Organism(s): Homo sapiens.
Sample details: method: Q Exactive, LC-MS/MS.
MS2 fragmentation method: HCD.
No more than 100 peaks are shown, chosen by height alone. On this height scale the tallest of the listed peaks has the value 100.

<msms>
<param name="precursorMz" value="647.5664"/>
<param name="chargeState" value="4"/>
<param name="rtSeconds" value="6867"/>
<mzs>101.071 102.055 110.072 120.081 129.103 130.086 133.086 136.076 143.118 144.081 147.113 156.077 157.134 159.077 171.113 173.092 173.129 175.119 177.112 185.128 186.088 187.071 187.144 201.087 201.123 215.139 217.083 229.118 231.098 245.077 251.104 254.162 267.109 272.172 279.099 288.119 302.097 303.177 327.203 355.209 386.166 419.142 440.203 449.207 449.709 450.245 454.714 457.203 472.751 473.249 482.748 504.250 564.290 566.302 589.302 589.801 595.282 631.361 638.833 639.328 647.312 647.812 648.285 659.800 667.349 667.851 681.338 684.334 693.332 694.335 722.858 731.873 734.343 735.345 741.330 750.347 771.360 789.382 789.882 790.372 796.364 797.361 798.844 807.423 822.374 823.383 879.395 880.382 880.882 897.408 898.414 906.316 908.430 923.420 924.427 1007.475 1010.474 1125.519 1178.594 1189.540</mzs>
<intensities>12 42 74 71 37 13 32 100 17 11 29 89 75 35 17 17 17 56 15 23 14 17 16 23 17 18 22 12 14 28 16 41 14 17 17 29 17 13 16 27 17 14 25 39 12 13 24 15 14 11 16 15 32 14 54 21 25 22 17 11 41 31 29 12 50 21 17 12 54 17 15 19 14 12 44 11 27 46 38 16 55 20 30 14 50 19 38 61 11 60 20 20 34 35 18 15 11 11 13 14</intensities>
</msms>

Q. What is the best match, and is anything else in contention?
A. RPTPNDDTLDEGVGLVHSNIATEH
Assignment confidence: confident, 99%

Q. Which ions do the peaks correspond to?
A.
Imm-E	102.055
Imm-H	110.072
int(GL-CO)	143.118
y1	156.077
int(IA-CO)	157.134
int(EG-CO)	159.077
int(GL)	171.113
int(AT)	173.092
int(IA)	185.128
int(EG)	187.071
int(TL-CO)	187.144
int(LD-CO)	201.123
int(TL)	215.139
int(DT)	217.083
int(LD)	229.118
int(TE)	231.098
int(DE)	245.077
b2	254.162
y2-H2O	267.109
int(DEG)	302.097
int(GVGL)	327.203
b3	355.209
y3	386.166
b8-H2O(2+)	440.203
b8(2+)	449.207
b8(2+) isotope	449.709
y8(2+)	454.714
y4	457.203
y9(2+)	504.250
y16(3+)	564.290
b5	566.302
y11(2+)	589.302
y11(2+) isotope	589.801
y12(2+)	638.833
y13(2+)	667.349
y13(2+) isotope	667.851
b6	681.338
y6	684.334
y14-H2O(2+)	722.858
y14(2+)	731.873
b14(2+)	734.343
y7	771.360
y15(2+)	789.382
y15(2+) isotope	789.882
b7	796.364
b7 isotope	797.361
b8-H2O	879.395
b8-NH3	880.382
b8	897.408
b8 isotope	898.414
y8	908.430
y9	1007.475
b9	1010.474
b10	1125.519